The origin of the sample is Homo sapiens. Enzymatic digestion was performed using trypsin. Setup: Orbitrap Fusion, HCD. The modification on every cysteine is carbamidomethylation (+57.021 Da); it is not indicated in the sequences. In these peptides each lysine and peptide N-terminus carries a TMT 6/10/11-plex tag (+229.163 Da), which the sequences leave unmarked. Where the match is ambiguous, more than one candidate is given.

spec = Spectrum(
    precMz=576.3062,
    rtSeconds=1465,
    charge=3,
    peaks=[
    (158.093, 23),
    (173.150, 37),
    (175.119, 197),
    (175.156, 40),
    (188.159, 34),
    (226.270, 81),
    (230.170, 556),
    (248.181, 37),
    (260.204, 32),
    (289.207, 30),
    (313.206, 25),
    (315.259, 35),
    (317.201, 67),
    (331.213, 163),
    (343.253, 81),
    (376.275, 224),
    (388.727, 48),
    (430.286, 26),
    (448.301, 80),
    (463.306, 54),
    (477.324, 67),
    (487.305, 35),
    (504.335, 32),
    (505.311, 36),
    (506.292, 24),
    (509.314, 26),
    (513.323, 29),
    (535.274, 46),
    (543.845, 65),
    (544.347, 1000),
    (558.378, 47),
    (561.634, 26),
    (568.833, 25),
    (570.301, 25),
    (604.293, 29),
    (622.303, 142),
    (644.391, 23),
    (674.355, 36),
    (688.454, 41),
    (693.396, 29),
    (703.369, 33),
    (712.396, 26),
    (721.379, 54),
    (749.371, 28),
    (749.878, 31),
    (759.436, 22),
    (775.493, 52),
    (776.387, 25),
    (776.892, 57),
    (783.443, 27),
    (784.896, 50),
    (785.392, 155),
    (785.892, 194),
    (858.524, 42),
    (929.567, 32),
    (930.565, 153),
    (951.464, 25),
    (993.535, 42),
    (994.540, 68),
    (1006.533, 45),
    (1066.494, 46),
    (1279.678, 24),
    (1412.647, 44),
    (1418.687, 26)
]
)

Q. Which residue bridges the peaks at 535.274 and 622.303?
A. For a gap of 87.029, the match is serine (S), with residue mass 87.032.

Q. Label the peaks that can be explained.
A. 175.119 = y1 +R, 331.213 = y3++ +KE, 388.727 = y4++ +D, 1006.533 = y6 +TE, 1279.678 = y9 +SSV, 317.201 = b1 +S, 535.274 = b3 +MS, 622.303 = b4 +S, 721.379 = b5 +V, 951.464 = b7 +TE, 1066.494 = b8 +D, 776.892 = b10++ +KE, 158.093 = y1-NH3, 644.391 = y3-NH3, 604.293 = b4-H2O, 703.369 = b5-H2O, 289.207 = a1, 570.301 = prec-H2O+++, 230.170 = intact tag

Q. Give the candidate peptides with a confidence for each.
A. SMSSVTEDKER, probability 99%

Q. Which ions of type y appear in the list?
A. y1, y3, y4, y6 and y9.

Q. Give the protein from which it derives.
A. Krev interaction trapped protein 1 (KRIT1, O00522), residues 274 to 284.

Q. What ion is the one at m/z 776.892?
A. It is b10++ at m/z 776.892: the first 10 residues (SMSSVTEDKE), charge 2+.

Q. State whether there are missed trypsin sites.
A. Yes, 1: after K9.